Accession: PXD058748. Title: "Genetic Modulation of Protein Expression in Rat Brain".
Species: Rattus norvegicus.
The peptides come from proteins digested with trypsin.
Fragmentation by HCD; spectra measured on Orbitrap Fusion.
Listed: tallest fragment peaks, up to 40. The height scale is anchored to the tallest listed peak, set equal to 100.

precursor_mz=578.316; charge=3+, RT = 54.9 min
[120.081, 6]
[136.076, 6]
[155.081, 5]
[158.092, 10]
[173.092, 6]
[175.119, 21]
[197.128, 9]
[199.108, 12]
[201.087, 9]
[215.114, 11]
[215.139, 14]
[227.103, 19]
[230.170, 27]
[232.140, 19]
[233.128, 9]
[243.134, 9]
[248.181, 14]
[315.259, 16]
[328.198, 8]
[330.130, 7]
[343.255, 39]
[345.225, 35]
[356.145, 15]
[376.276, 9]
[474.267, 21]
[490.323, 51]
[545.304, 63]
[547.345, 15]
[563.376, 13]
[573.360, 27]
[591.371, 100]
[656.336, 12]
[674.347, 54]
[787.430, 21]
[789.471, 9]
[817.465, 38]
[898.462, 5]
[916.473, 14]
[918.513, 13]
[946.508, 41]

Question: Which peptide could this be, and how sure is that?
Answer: [+229.1629]-IFTPEELEAEIGR
Confidence: near certain

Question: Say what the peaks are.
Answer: [(591.371, "b3"), (545.304, "y5"), (674.347, "y6"), (490.323, "b2"), (946.508, "b6"), (343.255, "b1"), (817.465, "b5"), (345.225, "y3"), (230.170, "cleaved tag"), (573.360, "b3-H2O"), (175.119, "y1"), (474.267, "y4"), (787.430, "y7"), (227.103, "internal-PE"), (232.140, "y2"), (315.259, "a1"), (356.145, "internal-PEE"), (215.139, "internal-EL-CO"), (916.473, "y8"), (563.376, "a3"), (918.513, "a6"), (656.336, "y6-H2O"), (199.108, "internal-TP"), (215.114, "y2-NH3"), (158.092, "y1-NH3"), (201.087, "internal-EA"), (243.134, "internal-EL"), (789.471, "a5"), (328.198, "y3-NH3"), (330.130, "internal-EAE"), (173.092, "internal-EA-CO"), (120.081, "immonium F"), (898.462, "y8-H2O")]